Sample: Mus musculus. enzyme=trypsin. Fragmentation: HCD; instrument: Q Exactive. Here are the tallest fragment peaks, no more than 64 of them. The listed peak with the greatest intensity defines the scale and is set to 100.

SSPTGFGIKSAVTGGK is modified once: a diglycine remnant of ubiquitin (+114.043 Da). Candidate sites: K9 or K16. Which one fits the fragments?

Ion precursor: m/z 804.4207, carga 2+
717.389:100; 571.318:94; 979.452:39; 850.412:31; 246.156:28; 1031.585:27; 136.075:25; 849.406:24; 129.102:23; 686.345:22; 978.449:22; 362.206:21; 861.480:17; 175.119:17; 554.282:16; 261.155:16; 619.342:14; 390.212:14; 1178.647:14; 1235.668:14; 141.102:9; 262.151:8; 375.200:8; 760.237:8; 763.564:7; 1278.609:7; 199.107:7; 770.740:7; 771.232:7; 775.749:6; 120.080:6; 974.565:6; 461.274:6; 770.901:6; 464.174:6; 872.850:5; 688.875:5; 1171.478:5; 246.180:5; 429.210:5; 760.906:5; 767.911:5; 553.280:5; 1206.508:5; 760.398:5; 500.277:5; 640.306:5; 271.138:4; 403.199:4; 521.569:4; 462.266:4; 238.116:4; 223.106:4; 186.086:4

Assigned site K9: SSPTGFGIK(gg)SAVTGGK. The ions y4 at 362.206, y5 at 461.274 and y7 at 619.342 fit K9 and not K16.

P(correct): 99%
Ions assigned: y14^2 (717.389), y10 (1031.585), y1-18 (129.102), y4 (362.206), y8 (861.480), y3 (261.155), y7 (619.342), y11 (1178.647), y12 (1235.668), int. GFGI (375.200), imm F (120.080), y9 (974.565), y5 (461.274), y15^2 (760.906), int. PTGF (403.199)